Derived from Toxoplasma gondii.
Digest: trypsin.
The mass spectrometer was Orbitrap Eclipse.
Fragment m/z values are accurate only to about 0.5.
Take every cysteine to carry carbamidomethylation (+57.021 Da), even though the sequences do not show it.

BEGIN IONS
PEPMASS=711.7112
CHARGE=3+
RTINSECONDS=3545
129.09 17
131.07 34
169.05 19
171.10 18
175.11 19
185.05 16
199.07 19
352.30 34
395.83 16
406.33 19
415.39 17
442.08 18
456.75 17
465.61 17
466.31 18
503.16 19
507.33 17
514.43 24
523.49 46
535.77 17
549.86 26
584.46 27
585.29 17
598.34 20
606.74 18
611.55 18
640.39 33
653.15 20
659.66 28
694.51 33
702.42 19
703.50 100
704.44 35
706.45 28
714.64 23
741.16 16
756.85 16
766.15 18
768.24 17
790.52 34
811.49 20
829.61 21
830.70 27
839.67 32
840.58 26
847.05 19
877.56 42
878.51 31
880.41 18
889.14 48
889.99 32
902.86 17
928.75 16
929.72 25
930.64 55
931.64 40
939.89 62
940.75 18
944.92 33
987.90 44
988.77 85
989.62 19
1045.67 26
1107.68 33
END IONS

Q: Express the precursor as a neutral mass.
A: Neutral mass: 2132.112 Da; formula: (m/z − 1.00728) × 3.

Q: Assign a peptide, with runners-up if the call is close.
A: SAPTVFRLDTPASSPVTTSAK (very high)

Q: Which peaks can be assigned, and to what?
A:
m/z 703.50: y(7)
m/z 939.89: y(18)++
m/z 889.14: y(17)++
m/z 523.49: y(11)++
m/z 987.90: y(19)++ or b(9)
m/z 877.56: y(9)
m/z 704.44: y(7) M+1
m/z 352.30: y(7)++
m/z 131.07: a(2)
m/z 790.52: y(8)
m/z 839.67: y(16)++
m/z 584.46: b(11)-H2O++
m/z 830.70: y(16)-H2O++
m/z 1045.67: y(11)
m/z 406.33: y(4)
m/z 766.15: y(15)++
m/z 507.33: y(5)
m/z 395.83: y(8)++

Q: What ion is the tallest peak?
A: m/z 703.50 is y(7): the last 7 residues (PVTTSAK), charge 1+.

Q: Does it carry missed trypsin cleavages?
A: 1, on the C-terminal side of R7.